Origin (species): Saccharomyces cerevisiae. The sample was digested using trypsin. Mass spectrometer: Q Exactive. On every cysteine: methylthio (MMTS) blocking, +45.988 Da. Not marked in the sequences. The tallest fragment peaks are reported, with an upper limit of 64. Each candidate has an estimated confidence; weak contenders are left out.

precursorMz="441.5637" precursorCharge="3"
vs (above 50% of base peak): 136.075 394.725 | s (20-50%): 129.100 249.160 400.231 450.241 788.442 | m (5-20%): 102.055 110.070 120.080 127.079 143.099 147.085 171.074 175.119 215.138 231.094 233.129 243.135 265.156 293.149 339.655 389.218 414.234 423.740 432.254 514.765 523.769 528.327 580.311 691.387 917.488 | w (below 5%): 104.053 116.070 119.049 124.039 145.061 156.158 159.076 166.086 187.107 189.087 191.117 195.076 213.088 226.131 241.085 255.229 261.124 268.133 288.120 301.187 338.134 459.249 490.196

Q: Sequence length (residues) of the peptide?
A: Number of residues: 10.

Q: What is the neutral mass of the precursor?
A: First m/z − 1.00728, then × 3: 1321.669 Da.

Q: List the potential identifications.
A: YLEEPYKPQR (secure)

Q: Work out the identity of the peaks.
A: 175.119 y1 | 400.231 y3 | 528.327 y4 | 691.387 y5 | 788.442 y6 | 394.725 y6 2+ | 917.488 y7 | 459.249 y7 2+ | 523.769 y8 2+ | 580.311 y9 2+ | 450.241 y7-H2O 2+ | 514.765 y8-H2O 2+ | 249.160 a2 | 215.138 int. LE-CO | 233.129 int. PY-CO | 243.135 int. LE | 261.124 int. PY | 389.218 int. PYK | 102.055 imm E | 136.075 imm Y

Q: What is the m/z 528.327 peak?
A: m/z 528.327 = y4; the last 4 residues (KPQR), charge 1+.

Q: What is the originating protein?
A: Putative aryl-alcohol dehydrogenase AAD16 (AAD16, Q02895), residues 330 to 339.

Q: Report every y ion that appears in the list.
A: y1, y3, y4, y5, y6, y7, y8 and y9.

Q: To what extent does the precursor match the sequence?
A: The deviation from the calculated m/z of 441.5628 is +2.0 ppm.